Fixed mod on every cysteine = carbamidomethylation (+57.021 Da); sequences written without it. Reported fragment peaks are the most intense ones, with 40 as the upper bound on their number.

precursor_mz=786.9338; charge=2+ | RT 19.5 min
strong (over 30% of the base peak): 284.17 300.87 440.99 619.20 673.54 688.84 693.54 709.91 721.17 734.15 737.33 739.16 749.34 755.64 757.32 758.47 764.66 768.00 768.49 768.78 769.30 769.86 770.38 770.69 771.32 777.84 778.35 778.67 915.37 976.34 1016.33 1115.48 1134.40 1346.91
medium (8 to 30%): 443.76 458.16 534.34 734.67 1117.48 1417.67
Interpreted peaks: 915.37 (y8); 1016.33 (y9); 1115.48 (y10); 777.84 (prec-H2O++); 771.32 (y6); 458.16 (y3 or b4)
Candidates:
1. TRAEVTGSGKKPWR	0.90
Modifications: none | Chemical formula: C68H113N23O20 | Calculated mass: 1571.8532 Da | Precursor mass error: -0.1 ppm | Bond coverage: 4 of 13 | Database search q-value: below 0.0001 | Protein's organism: Escherichia coli | Observed mass: 1571.853 Da

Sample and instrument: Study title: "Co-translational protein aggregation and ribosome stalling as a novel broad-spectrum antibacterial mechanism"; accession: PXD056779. The biological source of the sample is Escherichia coli. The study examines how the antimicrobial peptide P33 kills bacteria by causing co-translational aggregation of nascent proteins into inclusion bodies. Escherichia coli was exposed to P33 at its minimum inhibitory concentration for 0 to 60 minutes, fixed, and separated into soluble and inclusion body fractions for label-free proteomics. Proteins were cut into peptides with trypsin. Instrument of acquisition: LTQ Orbitrap Elite. Low-resolution MS/MS; allow 0.5 m/z on fragment masses.